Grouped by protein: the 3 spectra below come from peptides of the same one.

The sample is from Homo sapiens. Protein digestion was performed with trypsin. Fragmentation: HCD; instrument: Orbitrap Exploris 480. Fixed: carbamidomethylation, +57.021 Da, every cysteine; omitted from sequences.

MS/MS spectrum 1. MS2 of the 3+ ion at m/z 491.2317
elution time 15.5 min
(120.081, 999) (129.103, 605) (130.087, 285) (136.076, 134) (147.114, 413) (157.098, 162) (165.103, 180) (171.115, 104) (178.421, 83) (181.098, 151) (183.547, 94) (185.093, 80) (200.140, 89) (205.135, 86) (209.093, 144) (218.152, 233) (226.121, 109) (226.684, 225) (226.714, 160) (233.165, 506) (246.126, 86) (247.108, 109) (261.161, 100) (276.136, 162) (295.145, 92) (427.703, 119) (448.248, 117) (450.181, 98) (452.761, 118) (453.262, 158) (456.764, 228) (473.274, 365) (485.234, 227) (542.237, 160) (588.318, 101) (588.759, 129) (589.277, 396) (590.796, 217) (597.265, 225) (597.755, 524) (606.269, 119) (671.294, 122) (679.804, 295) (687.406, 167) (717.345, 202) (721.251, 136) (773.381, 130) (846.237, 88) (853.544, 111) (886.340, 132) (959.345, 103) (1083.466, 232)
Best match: IFQDNHEDGPTAK (prob. 0.99)
Ions assigned:
ion	m/z
y1	147.114
y2	218.152
y5	473.274
y7	717.345
y8++	427.703
y10	1083.466
y10++	542.237
y11++	606.269
y12++	679.804
b2	261.161
y1-H2O	129.103
y1-NH3	130.087
y2-H2O	200.140
y11-H2O++	597.265
y11-NH3++	597.755
y12-NH3++	671.294
a2	233.165
prec-H2O+++	485.234
internal-FQ	276.136
F immonium	120.081

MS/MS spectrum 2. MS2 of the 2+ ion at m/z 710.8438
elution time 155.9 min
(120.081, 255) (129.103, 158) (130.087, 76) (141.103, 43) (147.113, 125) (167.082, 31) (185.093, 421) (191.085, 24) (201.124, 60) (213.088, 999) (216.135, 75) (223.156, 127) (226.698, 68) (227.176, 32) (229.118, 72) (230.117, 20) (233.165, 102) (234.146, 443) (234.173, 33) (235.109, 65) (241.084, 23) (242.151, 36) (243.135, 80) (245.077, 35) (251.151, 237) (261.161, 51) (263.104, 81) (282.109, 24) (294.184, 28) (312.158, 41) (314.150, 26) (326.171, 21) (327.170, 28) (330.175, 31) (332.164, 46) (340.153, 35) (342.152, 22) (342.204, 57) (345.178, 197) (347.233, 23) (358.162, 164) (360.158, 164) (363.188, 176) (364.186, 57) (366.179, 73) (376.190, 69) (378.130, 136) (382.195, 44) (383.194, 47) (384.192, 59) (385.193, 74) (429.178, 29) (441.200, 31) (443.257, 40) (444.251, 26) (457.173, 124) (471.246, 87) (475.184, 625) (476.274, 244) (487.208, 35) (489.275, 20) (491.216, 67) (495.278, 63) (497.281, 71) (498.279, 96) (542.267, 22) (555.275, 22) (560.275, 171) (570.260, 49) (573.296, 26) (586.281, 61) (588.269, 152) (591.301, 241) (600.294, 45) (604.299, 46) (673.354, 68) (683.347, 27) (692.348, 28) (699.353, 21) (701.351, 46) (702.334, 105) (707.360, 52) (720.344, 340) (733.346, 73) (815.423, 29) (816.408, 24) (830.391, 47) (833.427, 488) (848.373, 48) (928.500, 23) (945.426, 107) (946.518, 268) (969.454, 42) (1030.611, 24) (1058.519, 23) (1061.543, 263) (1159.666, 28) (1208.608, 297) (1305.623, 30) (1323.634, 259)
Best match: PDFDLLEDIESK (prob. 0.99)
Ions assigned:
ion	m/z
y1	147.113
y2	234.146
y3	363.188
y4	476.274
y5	591.301
y6	720.344
y7	833.427
y8	946.518
y9	1061.543
y10	1208.608
y11	1323.634
b2	213.088
b3	360.158
b4	475.184
b5	588.269
b6	701.351
b7	830.391
b8	945.426
b9	1058.519
y1-H2O	129.103
y1-NH3	130.087
y2-H2O	216.135
y3-H2O	345.178
y5-H2O	573.296
y7-H2O	815.423
y7-NH3	816.408
y8-H2O	928.500
y11-H2O	1305.623
b4-H2O	457.173
b5-H2O	570.260
b6-H2O	683.347
a2	185.093
a3	332.164
a5	560.275
a6	673.354
prec-NH3++	702.334
internal-DL-CO	201.124
internal-LL	227.176
internal-DL	229.118
internal-DF-CO	235.109
internal-LE	243.135
internal-ED	245.077
internal-DF	263.104
internal-LED-H2O	340.153
internal-DLL	342.204
internal-LED	358.162
internal-FDL	376.190
internal-DFD	378.130
internal-DLLE	471.246
internal-EDIE	487.208
internal-FDLL	489.275
internal-DFDL	491.216
F immonium	120.081

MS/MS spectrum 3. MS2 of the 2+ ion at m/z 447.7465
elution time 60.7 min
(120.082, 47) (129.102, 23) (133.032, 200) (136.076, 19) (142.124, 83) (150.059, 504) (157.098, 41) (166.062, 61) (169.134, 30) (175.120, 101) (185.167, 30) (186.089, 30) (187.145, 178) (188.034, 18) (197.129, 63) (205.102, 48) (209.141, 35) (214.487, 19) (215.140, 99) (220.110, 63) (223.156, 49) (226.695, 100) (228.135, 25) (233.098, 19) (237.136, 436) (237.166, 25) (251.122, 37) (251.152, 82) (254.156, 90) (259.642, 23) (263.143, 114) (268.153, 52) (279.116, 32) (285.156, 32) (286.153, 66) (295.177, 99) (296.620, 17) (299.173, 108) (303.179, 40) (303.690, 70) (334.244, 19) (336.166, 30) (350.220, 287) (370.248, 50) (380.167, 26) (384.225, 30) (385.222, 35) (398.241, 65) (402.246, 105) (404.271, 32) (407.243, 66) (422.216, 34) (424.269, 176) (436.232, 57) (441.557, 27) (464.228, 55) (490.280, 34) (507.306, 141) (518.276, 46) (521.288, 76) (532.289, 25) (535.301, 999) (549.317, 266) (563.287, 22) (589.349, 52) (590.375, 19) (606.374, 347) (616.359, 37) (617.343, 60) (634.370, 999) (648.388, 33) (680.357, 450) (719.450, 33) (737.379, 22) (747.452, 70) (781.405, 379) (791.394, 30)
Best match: ITMFVQR (prob. 0.99)
Ions assigned:
ion	m/z
y1	175.120
y2	303.179
y3	402.246
y4	549.317
y5	680.357
y6	781.405
b2	215.140
y2-NH3	286.153
y3-NH3	385.222
y4-NH3	532.289
b2-H2O	197.129
a2	187.145
internal-TMF	380.167
F immonium	120.082

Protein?
X-ray repair cross-complementing protein 5 (XRCC5, P13010).

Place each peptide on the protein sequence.
ITMFVQR (38-44), PDFDLLEDIESK (86-97), IFQDNHEDGPTAK (553-565).

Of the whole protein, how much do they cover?
In residues: 32 of 732, or 4%.